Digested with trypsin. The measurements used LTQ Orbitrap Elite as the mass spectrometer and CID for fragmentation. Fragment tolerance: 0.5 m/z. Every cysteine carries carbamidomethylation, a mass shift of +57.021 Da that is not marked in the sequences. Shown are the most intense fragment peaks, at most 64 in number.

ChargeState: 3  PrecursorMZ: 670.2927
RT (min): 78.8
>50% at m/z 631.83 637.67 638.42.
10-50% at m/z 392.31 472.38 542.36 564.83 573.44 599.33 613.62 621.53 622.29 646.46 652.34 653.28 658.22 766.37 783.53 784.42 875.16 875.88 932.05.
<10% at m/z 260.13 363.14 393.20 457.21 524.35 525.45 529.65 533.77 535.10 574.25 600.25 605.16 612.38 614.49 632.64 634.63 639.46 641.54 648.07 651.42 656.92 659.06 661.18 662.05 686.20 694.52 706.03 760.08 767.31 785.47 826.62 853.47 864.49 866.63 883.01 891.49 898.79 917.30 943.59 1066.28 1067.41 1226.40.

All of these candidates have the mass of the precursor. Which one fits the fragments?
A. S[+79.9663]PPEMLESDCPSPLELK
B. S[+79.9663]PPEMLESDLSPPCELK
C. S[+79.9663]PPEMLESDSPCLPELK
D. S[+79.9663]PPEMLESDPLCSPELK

The peptide is S[+79.9663]PPEMLESDCPSPLELK (A).

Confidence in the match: 98%
Identified fragments: y(2) (260.13); y(7)++ (392.31); y(8)++ (472.38); b(5)-H3PO4 (524.35); b(9)++ (533.77); y(10)++ (573.44); y(5) (599.33); y(5) isotope (600.25); b(11)-H3PO4++ or b(10)++ (613.62); precursor-H3PO4+++ (637.67); b(11)-H2O++ (653.28); b(12)-H3PO4++ (656.92); y(12)++ (694.52); y(13)++ (760.08); b(7)-H3PO4 (766.37); b(7)-H3PO4 isotope (767.31); y(7) (783.53); y(7) isotope (784.42); b(15)-H3PO4++ (826.62); b(8)-H3PO4 (853.47); b(16)-H3PO4++ (883.01); b(16)++ (932.05); y(8) (943.59); b(10) (1226.40)